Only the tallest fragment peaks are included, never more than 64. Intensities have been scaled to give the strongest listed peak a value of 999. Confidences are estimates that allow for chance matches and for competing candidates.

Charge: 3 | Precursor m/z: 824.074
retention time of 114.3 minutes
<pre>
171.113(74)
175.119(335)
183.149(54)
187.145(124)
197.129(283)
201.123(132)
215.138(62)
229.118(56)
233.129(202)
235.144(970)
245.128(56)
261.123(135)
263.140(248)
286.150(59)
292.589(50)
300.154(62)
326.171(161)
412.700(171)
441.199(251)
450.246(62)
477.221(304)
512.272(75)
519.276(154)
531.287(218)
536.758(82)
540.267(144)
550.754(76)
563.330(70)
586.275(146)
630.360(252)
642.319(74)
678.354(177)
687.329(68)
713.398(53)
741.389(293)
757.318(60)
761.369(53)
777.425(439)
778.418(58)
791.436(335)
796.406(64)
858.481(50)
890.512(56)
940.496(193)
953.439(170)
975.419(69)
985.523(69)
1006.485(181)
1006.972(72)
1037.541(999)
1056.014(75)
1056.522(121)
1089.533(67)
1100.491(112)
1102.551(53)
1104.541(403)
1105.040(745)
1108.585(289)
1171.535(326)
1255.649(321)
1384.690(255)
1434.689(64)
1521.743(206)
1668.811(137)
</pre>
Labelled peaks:
  175.119 y1
  531.287 y4
  630.360 y5
  777.425 y6
  940.496 y7
  1037.541 y8
  519.276 y8(2+)
  1108.585 y9
  1255.649 y10
  1384.690 y11
  1521.743 y12
  761.369 y12(2+)
  1668.811 y13
  1006.485 y16(2+)
  1056.014 y17(2+)
  1104.541 y18(2+)
  263.140 b2
  245.128 b2-H2O
  235.144 a2
  197.129 internal PV
  201.123 internal VE-CO
  229.118 internal VE
  233.129 internal YP-CO
  261.123 internal YP
  326.171 internal PVE
  441.199 internal PVED
  540.267 internal PVEDV
  1056.522 y17(2+) isotope
  1105.040 y18(2+) isotope
First choice: VYPVEDVFHEFAPYFVEQVR (prob. 99%)
Modified residues: none | Elemental formula: C119H164N26O32 | Intensity explained: 68% | Bonds covered: 14 of 19 | Protein match: Penicillin-binding protein 1A (MXAN_5911, Q1CZX5) | Location: 273-292 | Taxon: Myxococcus xanthus

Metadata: The sample was sourced from Myxococcus xanthus DK 1622. The sample: strain: DK1622 derivative. The proteins underwent trypsin digestion. Instrument = Q Exactive.